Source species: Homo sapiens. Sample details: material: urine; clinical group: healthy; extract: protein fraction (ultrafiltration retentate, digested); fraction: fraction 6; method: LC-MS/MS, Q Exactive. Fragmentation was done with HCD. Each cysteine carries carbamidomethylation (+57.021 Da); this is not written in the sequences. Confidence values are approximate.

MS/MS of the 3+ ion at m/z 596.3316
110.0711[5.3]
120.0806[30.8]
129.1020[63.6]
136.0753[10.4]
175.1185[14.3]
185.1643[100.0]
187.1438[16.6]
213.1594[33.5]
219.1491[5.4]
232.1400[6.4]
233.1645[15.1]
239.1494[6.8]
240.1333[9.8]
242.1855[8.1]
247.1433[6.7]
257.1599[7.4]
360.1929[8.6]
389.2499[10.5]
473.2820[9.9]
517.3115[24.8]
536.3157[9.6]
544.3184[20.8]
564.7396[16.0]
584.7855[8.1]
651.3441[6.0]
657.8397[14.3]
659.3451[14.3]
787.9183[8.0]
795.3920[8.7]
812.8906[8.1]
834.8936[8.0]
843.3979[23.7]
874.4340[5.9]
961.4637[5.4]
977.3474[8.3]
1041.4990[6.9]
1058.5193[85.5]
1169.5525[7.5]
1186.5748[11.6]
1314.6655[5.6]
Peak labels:
185.1643	a2
1058.5193	y10
213.1594	b2
120.0806	imm F
517.3115	int FIKQ
544.3184	y5
657.8397	y12^2+
175.1185	y1
659.3451	y6
1186.5748	y11
473.2820	y4
242.1855	int IK
584.7855	y11-H2O^2+
787.9183	y14^2+
1169.5525	y11-NH3
257.1599	int KQ
1041.4990	y10-NH3
247.1433	int VF
232.1400	y2
874.4340	y8
1314.6655	y12
219.1491	int VF-CO
961.4637	y9
Likeliest peptide: IVFIKQPSSQDALQGR (0.99)
Elemental formula: C79H131N23O24
Precursor error: -0.4 ppm
Bond coverage: 11 of 15
Source protein: Inactive tyrosine-protein kinase 7 (PTK7, Q13308)
Position in protein: 32-47
Measured neutral mass: 1785.973 Da